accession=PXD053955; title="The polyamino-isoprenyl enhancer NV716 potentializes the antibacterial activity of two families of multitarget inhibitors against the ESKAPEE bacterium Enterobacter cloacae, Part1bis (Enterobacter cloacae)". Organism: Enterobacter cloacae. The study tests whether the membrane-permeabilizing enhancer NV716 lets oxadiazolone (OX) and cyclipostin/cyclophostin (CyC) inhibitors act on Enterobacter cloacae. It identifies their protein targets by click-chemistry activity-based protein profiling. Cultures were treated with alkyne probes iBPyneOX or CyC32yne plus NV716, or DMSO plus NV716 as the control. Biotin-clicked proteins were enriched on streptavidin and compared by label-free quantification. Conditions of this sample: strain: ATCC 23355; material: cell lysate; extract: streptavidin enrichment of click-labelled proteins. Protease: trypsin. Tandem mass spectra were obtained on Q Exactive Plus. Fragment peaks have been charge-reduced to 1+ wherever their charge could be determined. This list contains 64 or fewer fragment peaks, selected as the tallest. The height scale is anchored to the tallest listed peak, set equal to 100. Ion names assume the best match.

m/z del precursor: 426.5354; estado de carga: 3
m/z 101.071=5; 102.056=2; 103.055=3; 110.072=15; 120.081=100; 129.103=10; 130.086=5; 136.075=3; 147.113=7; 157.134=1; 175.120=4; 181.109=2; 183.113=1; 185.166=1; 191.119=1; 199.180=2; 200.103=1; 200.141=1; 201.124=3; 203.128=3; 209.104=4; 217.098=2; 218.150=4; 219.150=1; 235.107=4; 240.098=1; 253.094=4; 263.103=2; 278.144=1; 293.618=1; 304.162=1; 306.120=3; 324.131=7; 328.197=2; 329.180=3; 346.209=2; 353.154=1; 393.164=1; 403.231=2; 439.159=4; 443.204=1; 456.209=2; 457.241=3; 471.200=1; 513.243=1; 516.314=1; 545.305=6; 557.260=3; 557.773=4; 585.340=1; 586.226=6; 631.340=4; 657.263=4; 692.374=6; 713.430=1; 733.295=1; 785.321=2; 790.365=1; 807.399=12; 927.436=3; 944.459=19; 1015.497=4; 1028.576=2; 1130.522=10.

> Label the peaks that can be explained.
147.113 -> y1, 218.150 -> y2, 346.209 -> y3, 545.305 -> y5, 692.374 -> y6, 807.399 -> y7, 944.459 -> y8, 1015.497 -> y9, 1130.522 -> y10, 263.103 -> b2, 471.200 -> b4, 586.226 -> b5, 293.618 -> b5++, 733.295 -> b6, 129.103 -> y1-H2O, 130.086 -> y1-NH3, 200.141 -> y2-H2O, 201.124 -> y2-NH3, 328.197 -> y3-H2O, 329.180 -> y3-NH3, 457.241 -> y4-NH3, 927.436 -> y8-NH3, 235.107 -> a2, 443.204 -> a4, 181.109 -> AH-CO internal, 200.103 -> AQ internal, 209.104 -> AH internal, 253.094 -> HD internal, 324.131 -> DAH internal, 439.159 -> DAHD internal, 101.071 -> immonium Q, 110.072 -> immonium H, 120.081 -> immonium F

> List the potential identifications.
  FDAHDFAQQAK - 0.99